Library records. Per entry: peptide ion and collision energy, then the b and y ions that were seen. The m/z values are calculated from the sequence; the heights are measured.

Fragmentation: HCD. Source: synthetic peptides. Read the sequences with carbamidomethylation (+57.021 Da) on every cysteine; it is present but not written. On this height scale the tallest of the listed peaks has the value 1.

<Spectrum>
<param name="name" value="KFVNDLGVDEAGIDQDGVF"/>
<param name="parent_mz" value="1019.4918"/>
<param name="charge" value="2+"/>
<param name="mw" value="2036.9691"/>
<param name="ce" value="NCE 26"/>
<mass>1473.72 1358.70 1321.59 1245.61 1188.59 1165.50 1117.55 988.51 936.95 921.43 887.42 873.48 858.91 850.39 801.39 793.37 774.41 737.36 717.39 680.29 679.85 623.31 604.31 565.26 489.28 437.20 375.24 322.18 265.15 166.09</mass>
<y>0.115 0.626 0.103 0.267 0.774 0.075 0.478 0.526 0.697 0.146 0.901 1.000 0.480 0.461 0.146 0.083 0.259 0.161 0.766 0.362 0.060 0.074 0.301 0.223 0.091 0.082 0.191 0.060 0.102 0.156</y>
<ion>"b(14)" "b(13)" "y(13)" "b(12)" "b(11)" "y(11)" "b(10)" "b(9)" "b(18)(2+)" "y(9)" "b(17)(2+)" "b(8)" "b(16)(2+)" "y(8)" "b(15)(2+)" "y(7)" "b(7)" "b(14)(2+)" "b(6)" "y(6)" "b(13)(2+)" "b(12)(2+)" "b(5)" "y(5)" "b(4)" "y(4)" "b(3)" "y(3)" "y(2)" "y(1)"</ion>
</Spectrum>

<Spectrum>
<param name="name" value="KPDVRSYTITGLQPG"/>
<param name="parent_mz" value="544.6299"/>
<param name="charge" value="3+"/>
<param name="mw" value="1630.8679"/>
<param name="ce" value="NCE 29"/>
<mass>1331.73 1218.65 1161.63 1060.58 947.49 846.45 730.40 666.37 609.83 581.32 572.30 530.79 474.25 341.18 226.15 173.09</mass>
<y>0.057 0.035 0.008 0.030 0.006 0.008 0.499 0.330 0.349 0.052 0.017 0.044 0.021 0.017 0.022 1.000</y>
<ion>"b(12)" "b(11)" "b(10)" "b(9)" "b(8)" "b(7)" "b(13)(2+)" "b(12)(2+)" "b(11)(2+)" "b(10)(2+)" "y(6)" "b(9)(2+)" "b(8)(2+)" "b(3)" "b(2)" "y(2)"</ion>
</Spectrum>

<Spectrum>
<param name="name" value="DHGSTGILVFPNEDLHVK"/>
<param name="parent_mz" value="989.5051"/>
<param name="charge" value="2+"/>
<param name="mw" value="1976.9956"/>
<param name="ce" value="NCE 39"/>
<mass>1480.82 1310.71 1197.63 1098.56 1027.52 951.49 880.45 854.44 781.38 740.39 668.30 611.35 555.22 498.19 496.32 397.15 383.24 310.11 253.09 246.18 147.11</mass>
<y>0.026 0.037 0.034 0.150 0.072 0.252 0.141 0.039 0.237 0.025 0.338 0.060 0.318 0.062 0.150 0.143 0.282 0.443 1.000 0.076 0.045</y>
<ion>"y(13)" "y(11)" "y(10)" "y(9)" "b(10)" "y(8)" "b(9)" "y(7)" "b(8)" "y(6)" "b(7)" "y(5)" "b(6)" "b(5)" "y(4)" "b(4)" "y(3)" "b(3)" "b(2)" "y(2)" "y(1)"</ion>
</Spectrum>

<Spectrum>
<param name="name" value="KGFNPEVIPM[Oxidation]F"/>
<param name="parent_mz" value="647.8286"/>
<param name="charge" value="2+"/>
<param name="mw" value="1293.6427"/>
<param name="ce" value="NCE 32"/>
<mass>1129.57 982.54 885.48 772.40 673.33 544.29 523.26 491.77 447.24 443.25 410.17 386.70 337.17 333.19 313.12 166.09</mass>
<y>0.013 0.008 0.746 0.285 0.062 0.011 0.029 0.009 0.064 0.010 1.000 0.018 0.011 0.010 0.190 0.038</y>
<ion>"b(10)" "b(9)" "b(8)" "b(7)" "b(6)" "b(5)" "y(4)" "b(9)(2+)" "b(4)" "b(8)(2+)" "y(3)" "b(7)(2+)" "b(6)(2+)" "b(3)" "y(2)" "y(1)"</ion>
</Spectrum>

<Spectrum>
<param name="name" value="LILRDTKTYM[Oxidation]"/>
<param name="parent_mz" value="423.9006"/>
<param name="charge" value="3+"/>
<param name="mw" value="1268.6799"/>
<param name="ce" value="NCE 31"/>
<mass>930.43 840.53 774.33 712.44 659.31 611.39 578.81 558.26 552.82 522.26 496.36 471.29 465.72 430.16 329.12 306.20 248.68 227.18 166.05</mass>
<y>0.004 0.005 0.018 0.002 0.019 0.018 0.651 0.010 0.004 1.000 0.002 0.008 0.031 0.027 0.156 0.002 0.002 0.061 0.271</y>
<ion>"y(7)" "b(7)" "y(6)" "b(6)" "y(5)" "b(5)" "y(9)(2+)" "y(4)" "b(9)(2+)" "y(8)(2+)" "b(4)" "b(8)(2+)" "y(7)(2+)" "y(3)" "y(2)" "b(5)(2+)" "b(4)(2+)" "b(2)" "y(1)"</ion>
</Spectrum>

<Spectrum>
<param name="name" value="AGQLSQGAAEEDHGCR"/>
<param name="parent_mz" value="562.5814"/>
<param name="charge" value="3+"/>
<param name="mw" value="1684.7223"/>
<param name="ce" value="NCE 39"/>
<mass>1316.53 1229.50 1101.44 1044.42 973.38 902.34 773.30 658.77 644.26 615.25 551.22 529.23 522.71 487.19 457.24 451.67 392.17 387.15 370.21 335.15 322.63 265.12 257.12 175.12 168.08 129.07</mass>
<y>0.013 0.012 0.487 0.122 0.387 0.309 0.354 0.083 0.255 0.015 0.243 1.000 0.089 0.213 0.011 0.074 0.357 0.052 0.013 0.077 0.054 0.088 0.555 0.109 0.028 0.386</y>
<ion>"y(12)" "y(11)" "y(10)" "y(9)" "y(8)" "y(7)" "y(6)" "y(12)(2+)" "y(5)" "y(11)(2+)" "y(10)(2+)" "y(4)" "y(9)(2+)" "y(8)(2+)" "b(5)" "y(7)(2+)" "y(3)" "y(6)(2+)" "b(4)" "y(2)" "y(5)(2+)" "y(4)(2+)" "b(3)" "y(1)" "y(2)(2+)" "b(2)"</ion>
</Spectrum>

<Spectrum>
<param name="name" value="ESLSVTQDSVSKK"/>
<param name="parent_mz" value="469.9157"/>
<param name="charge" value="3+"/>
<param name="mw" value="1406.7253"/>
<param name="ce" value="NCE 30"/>
<mass>1078.57 991.54 892.47 791.43 663.37 639.85 596.33 548.34 539.79 496.27 461.31 446.74 417.20 396.22 362.24 332.19 275.21 274.67 217.08 147.11</mass>
<y>0.040 0.036 0.586 0.272 0.518 0.072 0.196 0.214 0.999 0.458 0.056 1.000 0.014 0.098 0.170 0.015 0.056 0.028 0.066 0.172</y>
<ion>"y(10)" "y(9)" "y(8)" "y(7)" "y(6)" "y(12)(2+)" "y(11)(2+)" "y(5)" "y(10)(2+)" "y(9)(2+)" "y(4)" "y(8)(2+)" "b(4)" "y(7)(2+)" "y(3)" "y(6)(2+)" "y(2)" "y(5)(2+)" "b(2)" "y(1)"</ion>
</Spectrum>

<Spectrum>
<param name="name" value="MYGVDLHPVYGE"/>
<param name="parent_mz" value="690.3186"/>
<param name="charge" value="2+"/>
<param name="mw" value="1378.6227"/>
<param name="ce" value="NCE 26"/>
<mass>1248.59 1232.58 1175.56 1085.53 1028.50 1012.49 929.44 913.42 816.37 814.41 701.33 679.31 624.80 616.79 588.28 566.23 564.27 543.27 514.76 506.75 467.21 457.22 451.20 368.15 352.13 295.11 205.08 148.06</mass>
<y>0.221 0.031 0.084 1.000 0.092 0.154 0.330 0.018 0.142 0.128 0.114 0.019 0.118 0.009 0.026 0.039 0.417 0.010 0.004 0.033 0.008 0.005 0.055 0.230 0.364 0.486 0.207 0.116</y>
<ion>"y(11)" "b(11)" "b(10)" "y(10)" "y(9)" "b(9)" "y(8)" "b(8)" "b(7)" "y(7)" "y(6)" "b(6)" "y(11)(2+)" "b(11)(2+)" "b(10)(2+)" "b(5)" "y(5)" "y(10)(2+)" "y(9)(2+)" "b(9)(2+)" "y(4)" "b(8)(2+)" "b(4)" "y(3)" "b(3)" "b(2)" "y(2)" "y(1)"</ion>
</Spectrum>

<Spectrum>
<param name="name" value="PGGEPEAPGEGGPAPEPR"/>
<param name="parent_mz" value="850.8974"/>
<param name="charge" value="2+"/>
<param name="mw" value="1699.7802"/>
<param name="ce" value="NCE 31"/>
<mass>1429.62 1360.65 1263.60 1134.55 1063.52 966.46 921.39 792.35 780.40 723.38 680.83 666.36 638.28 567.78 567.24 532.26 498.27 438.20 341.15 272.17 212.10 175.12 155.08</mass>
<y>0.029 0.530 0.060 0.225 0.897 0.077 0.029 0.045 0.181 0.090 0.136 0.046 0.335 0.080 0.134 0.066 0.138 0.059 1.000 0.353 0.226 0.140 0.165</y>
<ion>"b(16)" "y(14)" "y(13)" "y(12)" "y(11)" "y(10)" "b(10)" "b(9)" "y(8)" "y(7)" "y(14)(2+)" "y(6)" "b(7)" "y(12)(2+)" "b(6)" "y(11)(2+)" "y(4)" "b(5)" "b(4)" "y(2)" "b(3)" "y(1)" "b(2)"</ion>
</Spectrum>

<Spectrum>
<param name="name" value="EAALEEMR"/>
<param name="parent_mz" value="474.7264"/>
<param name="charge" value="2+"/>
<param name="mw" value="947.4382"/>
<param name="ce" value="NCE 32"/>
<mass>819.40 748.37 677.33 564.24 435.20 339.17 306.16 272.12 201.09 175.12</mass>
<y>0.063 0.444 0.407 1.000 0.378 0.035 0.317 0.066 0.151 0.180</y>
<ion>"y(7)" "y(6)" "y(5)" "y(4)" "y(3)" "y(5)(2+)" "y(2)" "b(3)" "b(2)" "y(1)"</ion>
</Spectrum>

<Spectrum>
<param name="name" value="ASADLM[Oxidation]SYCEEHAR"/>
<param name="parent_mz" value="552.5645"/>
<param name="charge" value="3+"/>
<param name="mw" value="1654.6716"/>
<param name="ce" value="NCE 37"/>
<mass>1198.46 1051.43 964.39 801.33 713.79 656.28 641.30 599.73 526.22 512.26 482.70 458.22 401.17 383.21 345.14 246.16 192.11 175.12 159.08</mass>
<y>0.085 1.000 0.488 0.833 0.076 0.068 0.411 0.223 0.241 0.302 0.149 0.020 0.218 0.356 0.074 0.266 0.017 0.228 0.569</y>
<ion>"y(9)" "y(8)" "y(7)" "y(6)" "y(11)(2+)" "y(10)(2+)" "y(5)" "y(9)(2+)" "y(8)(2+)" "y(4)" "y(7)(2+)" "b(5)" "y(6)(2+)" "y(3)" "b(4)" "y(2)" "y(3)(2+)" "y(1)" "b(2)"</ion>
</Spectrum>

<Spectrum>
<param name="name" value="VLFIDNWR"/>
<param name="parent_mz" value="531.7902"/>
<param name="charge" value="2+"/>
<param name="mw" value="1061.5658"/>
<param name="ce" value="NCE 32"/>
<mass>963.50 850.42 703.35 590.27 482.26 475.24 425.71 361.20 360.23 352.18 213.16 175.12</mass>
<y>0.101 1.000 0.391 0.376 0.003 0.198 0.019 0.021 0.048 0.007 0.318 0.036</y>
<ion>"y(7)" "y(6)" "y(5)" "y(4)" "y(7)(2+)" "y(3)" "y(6)(2+)" "y(2)" "b(3)" "y(5)(2+)" "b(2)" "y(1)"</ion>
</Spectrum>

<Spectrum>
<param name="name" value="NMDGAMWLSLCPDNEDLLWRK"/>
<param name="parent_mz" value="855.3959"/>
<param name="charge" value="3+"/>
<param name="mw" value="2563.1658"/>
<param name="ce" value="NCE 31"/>
<mass>1758.88 1645.80 1558.77 1445.68 1285.65 1188.60 1160.05 1102.54 1073.57 1038.51 972.99 959.53 879.95 830.49 823.40 779.89 723.35 715.46 643.33 620.22 602.38 594.80 537.29 489.29 489.18 418.14 361.12 303.21 246.09 147.11</mass>
<y>0.079 0.234 0.088 0.330 1.000 0.078 0.083 0.075 0.292 0.053 0.101 0.095 0.175 0.131 0.238 0.045 0.268 0.240 0.260 0.047 0.091 0.035 0.038 0.129 0.076 0.052 0.099 0.096 0.243 0.099</y>
<ion>"y(14)" "y(13)" "y(12)" "y(11)" "y(10)" "y(9)" "y(19)(2+)" "y(18)(2+)" "y(8)" "y(16)(2+)" "y(15)(2+)" "y(7)" "y(14)(2+)" "y(6)" "y(13)(2+)" "y(12)(2+)" "y(11)(2+)" "y(5)" "y(10)(2+)" "b(6)" "y(4)" "y(9)(2+)" "y(8)(2+)" "y(3)" "b(5)" "b(4)" "b(3)" "y(2)" "b(2)" "y(1)"</ion>
</Spectrum>

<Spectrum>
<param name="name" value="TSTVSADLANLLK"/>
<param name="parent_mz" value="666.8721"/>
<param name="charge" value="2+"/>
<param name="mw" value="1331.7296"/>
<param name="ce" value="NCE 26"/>
<mass>1231.69 1186.63 1144.66 1073.55 1043.61 960.46 944.54 857.51 846.42 786.47 775.38 671.45 662.30 616.35 572.83 558.36 547.27 522.31 487.32 476.24 472.77 429.26 389.20 373.28 290.13 260.20 189.09 147.11</mass>
<y>0.011 0.005 0.143 0.015 0.225 0.006 1.000 0.270 0.009 0.224 0.007 0.094 0.021 0.011 0.083 0.101 0.015 0.027 0.089 0.036 0.010 0.001 0.100 0.031 0.123 0.054 0.131 0.067</y>
<ion>"y(12)" "b(12)" "y(11)" "b(11)" "y(10)" "b(10)" "y(9)" "y(8)" "b(9)" "y(7)" "b(8)" "y(6)" "b(7)" "y(12)(2+)" "y(11)(2+)" "y(5)" "b(6)" "y(10)(2+)" "y(4)" "b(5)" "y(9)(2+)" "y(8)(2+)" "b(4)" "y(3)" "b(3)" "y(2)" "b(2)" "y(1)"</ion>
</Spectrum>